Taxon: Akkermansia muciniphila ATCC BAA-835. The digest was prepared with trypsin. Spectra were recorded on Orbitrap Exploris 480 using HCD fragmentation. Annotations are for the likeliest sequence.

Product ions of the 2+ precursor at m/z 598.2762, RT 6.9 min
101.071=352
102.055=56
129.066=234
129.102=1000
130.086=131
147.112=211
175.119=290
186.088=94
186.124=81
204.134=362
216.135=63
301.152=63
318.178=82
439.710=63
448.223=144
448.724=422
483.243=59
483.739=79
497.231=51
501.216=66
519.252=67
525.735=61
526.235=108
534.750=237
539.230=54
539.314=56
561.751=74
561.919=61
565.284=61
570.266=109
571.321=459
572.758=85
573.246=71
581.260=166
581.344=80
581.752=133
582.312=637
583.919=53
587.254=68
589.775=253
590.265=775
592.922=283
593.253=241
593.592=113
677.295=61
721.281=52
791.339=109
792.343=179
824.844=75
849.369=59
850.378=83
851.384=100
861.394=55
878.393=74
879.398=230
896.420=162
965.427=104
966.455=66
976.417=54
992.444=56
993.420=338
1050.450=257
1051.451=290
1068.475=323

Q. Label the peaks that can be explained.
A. 147.112 = y1, 204.134 = y2, 318.178 = y3, 519.252 = y5, 448.223 = y8++, 129.066 = b2, 186.088 = b3, 677.295 = b7, 791.339 = b8, 129.102 = y1-H2O, 130.086 = y1-NH3, 186.124 = y2-H2O, 301.152 = y3-NH3, 439.710 = y8-NH3++, 992.444 = y9-H2O, 1050.450 = y10-NH3, 525.735 = y10-NH3++, 101.071 = a2, 1051.451 = y10-NH3 M+1

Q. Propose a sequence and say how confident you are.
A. GAGDGRYNSNGK
Probability: 99%
Close rivals: none